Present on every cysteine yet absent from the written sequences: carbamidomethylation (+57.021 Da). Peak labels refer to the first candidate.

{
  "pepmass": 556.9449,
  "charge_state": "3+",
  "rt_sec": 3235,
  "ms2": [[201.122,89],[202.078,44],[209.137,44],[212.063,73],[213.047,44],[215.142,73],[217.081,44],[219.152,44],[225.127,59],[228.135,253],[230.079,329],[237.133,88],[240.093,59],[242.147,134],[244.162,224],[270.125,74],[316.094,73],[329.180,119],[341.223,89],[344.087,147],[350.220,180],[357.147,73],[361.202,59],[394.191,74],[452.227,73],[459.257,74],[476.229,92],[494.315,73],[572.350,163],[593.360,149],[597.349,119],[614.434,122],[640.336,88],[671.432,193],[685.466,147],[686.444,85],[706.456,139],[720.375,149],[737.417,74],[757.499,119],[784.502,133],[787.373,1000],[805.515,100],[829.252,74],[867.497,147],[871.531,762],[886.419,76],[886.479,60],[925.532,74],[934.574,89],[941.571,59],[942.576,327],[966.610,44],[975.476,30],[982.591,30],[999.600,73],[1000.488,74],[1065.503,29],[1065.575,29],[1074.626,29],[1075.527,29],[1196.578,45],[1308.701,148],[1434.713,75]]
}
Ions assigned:
244.162	y2
494.315	y4
706.456	y6
805.515	y7
934.574	y8
597.349	y11^2
1308.701	y12
720.375	y13^2
230.079	b2
1074.626	y10-18
212.063	b2-18
213.047	b2-17
344.087	b3-17
202.078	a2
Matches:
1) DNMDTGTEVIVHLPK (confident, 99%)
Modified residues: none
Formula: C71H117N19O25S
Theoretical neutral mass: 1667.8189 Da
Precursor mass error: -3.6 ppm
From protein: Leukocyte elastase inhibitor (LOC110521753, A0A060W372)
Protein positions: 302-316
Neutral mass: 1667.813 Da
Residues the ladder does not order: D1-N2, T5-T7, I10-V11, H12-L13, P14-K15

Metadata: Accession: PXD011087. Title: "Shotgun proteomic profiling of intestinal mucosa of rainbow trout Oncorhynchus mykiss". Species: Oncorhynchus mykiss. Experimental condition: material: posterior intestinal mucosa; treatment: Yersinia ruckeri biotype 2 (A7959-11) bath exposure; time: 3 days post exposure; extract: FASP tryptic digest. The proteins underwent trypsin digestion. The peptides were measured on TripleTOF 5600.